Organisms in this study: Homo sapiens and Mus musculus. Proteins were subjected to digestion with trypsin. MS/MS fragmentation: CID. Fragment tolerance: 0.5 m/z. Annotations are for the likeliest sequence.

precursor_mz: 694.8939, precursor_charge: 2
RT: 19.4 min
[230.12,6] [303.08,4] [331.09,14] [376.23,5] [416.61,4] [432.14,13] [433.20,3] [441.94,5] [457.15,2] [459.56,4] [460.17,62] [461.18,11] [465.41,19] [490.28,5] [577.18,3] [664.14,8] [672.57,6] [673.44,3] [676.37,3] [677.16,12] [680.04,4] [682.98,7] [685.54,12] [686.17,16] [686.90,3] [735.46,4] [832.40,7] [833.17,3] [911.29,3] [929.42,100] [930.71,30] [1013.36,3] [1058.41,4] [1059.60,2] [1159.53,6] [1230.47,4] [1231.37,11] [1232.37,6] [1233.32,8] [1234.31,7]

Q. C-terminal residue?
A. Lysine, i.e. K.

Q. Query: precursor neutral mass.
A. The m/z less the proton mass (1.00728), all multiplied by 2, is 1387.773 Da.

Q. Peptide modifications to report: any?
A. Yes, as follows: a TMT 6/10/11-plex tag on the N-terminus and a TMT 6/10/11-plex tag on K9.

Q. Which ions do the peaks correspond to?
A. {"303.08": "a1", "331.09": "b1", "376.23": "y1", "416.61": "y6++", "432.14": "a2", "460.17": "b2", "461.18": "b2 M+1", "465.41": "y7++", "490.28": "y2", "577.18": "y3", "664.14": "y4", "685.54": "p-H2O++", "735.46": "y5", "832.40": "y6", "929.42": "y7", "1013.36": "b8", "1058.41": "y8", "1059.60": "y8 M+1"}

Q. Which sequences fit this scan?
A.
1. [+229.1629]-TEPPASSNK[+229.1629] - 99%

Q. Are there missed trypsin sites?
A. None present.

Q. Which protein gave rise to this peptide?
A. Fibronectin type-III domain-containing protein 3A (Fndc3a, Q8BX90, Mus musculus), residues 1148 to 1156.

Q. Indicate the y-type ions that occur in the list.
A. y1, y2, y3, y4, y5, y6, y7 and y8.

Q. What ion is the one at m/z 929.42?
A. m/z 929.42, ion y7, the last 7 residues (PPASSNK), charge 1+.